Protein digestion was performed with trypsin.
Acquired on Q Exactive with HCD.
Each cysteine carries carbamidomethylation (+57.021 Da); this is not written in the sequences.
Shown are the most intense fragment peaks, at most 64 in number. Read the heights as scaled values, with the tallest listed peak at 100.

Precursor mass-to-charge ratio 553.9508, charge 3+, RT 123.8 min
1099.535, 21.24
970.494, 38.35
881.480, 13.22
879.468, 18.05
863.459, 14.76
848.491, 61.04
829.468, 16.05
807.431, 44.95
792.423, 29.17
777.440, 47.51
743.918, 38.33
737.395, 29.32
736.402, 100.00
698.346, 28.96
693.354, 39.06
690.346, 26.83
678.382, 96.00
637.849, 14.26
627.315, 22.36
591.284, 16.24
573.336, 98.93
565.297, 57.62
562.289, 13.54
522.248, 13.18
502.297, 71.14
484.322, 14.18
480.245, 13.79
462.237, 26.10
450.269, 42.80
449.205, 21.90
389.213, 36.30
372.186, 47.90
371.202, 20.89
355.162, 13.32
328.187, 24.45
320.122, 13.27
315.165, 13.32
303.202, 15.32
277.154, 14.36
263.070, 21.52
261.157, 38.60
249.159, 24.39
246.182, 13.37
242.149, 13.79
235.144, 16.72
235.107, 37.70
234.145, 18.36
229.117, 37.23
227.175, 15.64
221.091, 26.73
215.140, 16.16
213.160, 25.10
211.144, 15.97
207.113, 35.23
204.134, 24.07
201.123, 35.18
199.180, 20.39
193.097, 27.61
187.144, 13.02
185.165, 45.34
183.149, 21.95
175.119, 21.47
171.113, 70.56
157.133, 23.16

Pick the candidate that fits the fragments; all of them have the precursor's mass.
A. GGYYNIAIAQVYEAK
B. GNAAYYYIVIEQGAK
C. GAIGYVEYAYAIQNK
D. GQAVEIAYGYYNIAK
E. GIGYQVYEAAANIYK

Pick C, GAIGYVEYAYAIQNK. Counting the matched b and y ions gives 1 for A, 0 for B, 11 for C, 0 for D and 2 for E.

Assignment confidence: secure, 99%
Ions assigned:
261.157 y2
389.213 y3
502.297 y4
573.336 y5
736.402 y6
807.431 y7
970.494 y8
1099.535 y9
242.149 b3
462.237 b5
690.346 b7
371.202 y3-H2O
372.186 y3-NH3
449.205 internal GYVE
Probably mixed in: ENEKPLVAVIDFGVK [z=3] - y2 246.182, y3 303.202, y4 450.269, y5 565.297, y6 678.382, y8 848.491